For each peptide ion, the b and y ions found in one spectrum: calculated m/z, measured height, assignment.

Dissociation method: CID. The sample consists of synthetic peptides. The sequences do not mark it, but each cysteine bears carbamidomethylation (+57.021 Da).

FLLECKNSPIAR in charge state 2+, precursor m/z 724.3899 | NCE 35
BEGIN PEAKS
246.156:4 y2
261.160:22 b2
329.188:3 y6++
359.240:3 y3
374.244:8 b3
393.235:2 y7++
453.231:2 b7++
456.293:33 y4
473.250:24 y8++
496.747:3 b8++
503.286:8 b4
537.772:13 y9++
543.325:35 y5
545.273:5 b9++
594.314:100 y10++
637.334:2 b11++
650.856:25 y11++
657.368:72 y6
663.317:8 b5
785.463:35 y7
791.412:10 b6
905.455:8 b7
945.493:73 y8
992.487:13 b8
1074.536:40 y9
1089.540:9 b9
1187.620:29 y10
1202.624:6 b10
1273.661:11 b11
END PEAKS

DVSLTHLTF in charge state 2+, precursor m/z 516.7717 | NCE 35
BEGIN PEAKS
166.086:24 y1
215.103:23 b2
267.134:11 y2
302.135:7 b3
380.218:3 y3
383.708:1 b7++
409.724:9 y7++
415.219:3 b4
434.232:32 b8++
459.258:4 y8++
618.325:20 y5
653.325:10 b6
731.409:11 y6
766.409:19 b7
818.441:100 y7
867.457:100 b8
END PEAKS

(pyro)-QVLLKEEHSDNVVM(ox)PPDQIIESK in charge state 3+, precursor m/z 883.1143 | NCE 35
BEGIN PEAKS
324.192:4 b3
363.187:1 y3
437.276:5 b4
465.251:2 y8++
476.271:2 y4
480.761:1 b8++
513.777:22 y9++
581.791:3 b10++
587.295:11 y10++
589.356:2 y5
636.829:4 y11++
638.812:7 b11++
688.346:27 b12++
694.413:2 b6
717.414:3 y6
737.880:21 b13++
800.898:1 y14++
811.398:55 b14++
823.456:4 b7
832.441:3 y7
844.414:3 y15++
859.925:3 b15++
912.943:4 y16++
929.494:9 y8
960.515:4 b8
965.964:3 b17++
1026.547:100 y9
1029.994:4 b18++
1041.986:4 y18++
1047.547:1 b9
1086.536:6 b19++
1106.034:6 y19++
1143.078:8 b20++
1162.574:4 b10
1173.582:30 y10
1207.599:8 b21++
1219.118:1 y21++
1272.650:13 y11
1276.617:2 b11
1371.719:1 y12
1375.685:8 b12
1474.754:7 b13
1621.789:7 b14
END PEAKS